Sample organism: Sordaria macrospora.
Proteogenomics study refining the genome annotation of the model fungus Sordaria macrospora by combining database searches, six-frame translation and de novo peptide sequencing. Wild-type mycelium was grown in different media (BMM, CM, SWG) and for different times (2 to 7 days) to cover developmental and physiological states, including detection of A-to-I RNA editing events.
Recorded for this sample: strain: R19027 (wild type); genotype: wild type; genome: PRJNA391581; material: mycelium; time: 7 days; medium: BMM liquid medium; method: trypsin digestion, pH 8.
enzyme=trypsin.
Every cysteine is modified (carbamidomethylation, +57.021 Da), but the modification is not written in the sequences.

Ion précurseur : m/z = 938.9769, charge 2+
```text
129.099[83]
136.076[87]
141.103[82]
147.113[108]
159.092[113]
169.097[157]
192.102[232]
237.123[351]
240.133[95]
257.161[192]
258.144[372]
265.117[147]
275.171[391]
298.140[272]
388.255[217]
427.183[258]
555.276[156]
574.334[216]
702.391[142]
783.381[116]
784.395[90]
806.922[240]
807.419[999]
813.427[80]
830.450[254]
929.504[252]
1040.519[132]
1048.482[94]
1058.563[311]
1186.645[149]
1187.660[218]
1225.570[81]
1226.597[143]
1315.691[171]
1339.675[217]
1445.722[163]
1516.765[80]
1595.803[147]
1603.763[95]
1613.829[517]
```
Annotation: 147.113 y1 +K | 275.171 y2 +Q | 388.255 y3 +I | 574.334 y4 +W | 702.391 y5 +Q | 830.450 y6 +Q | 1058.563 y8 +EV | 1186.645 y9 +K | 1315.691 y10 +E | 806.922 y13^2+ +PAE | 265.117 b2 +YT | 257.161 y2-18 | 258.144 y2-17 | 813.427 y6-17 | 1595.803 y13-17 | 237.123 a2 | 141.103 internal PA-28 | 169.097 internal PA | 298.140 internal PAE | 427.183 internal PAEE | 555.276 internal PAEEK | 136.076 immonium Y | 159.092 immonium W
Candidate: YTPAEEKEVQQWIQK
How sure: near certain
Bonds covered: 10 of 14 | Protein's organism: Sordaria macrospora | Measured neutral mass: 1875.939 Da | Stretches of unproven order: Y1-T2, P3-E5, E8-V9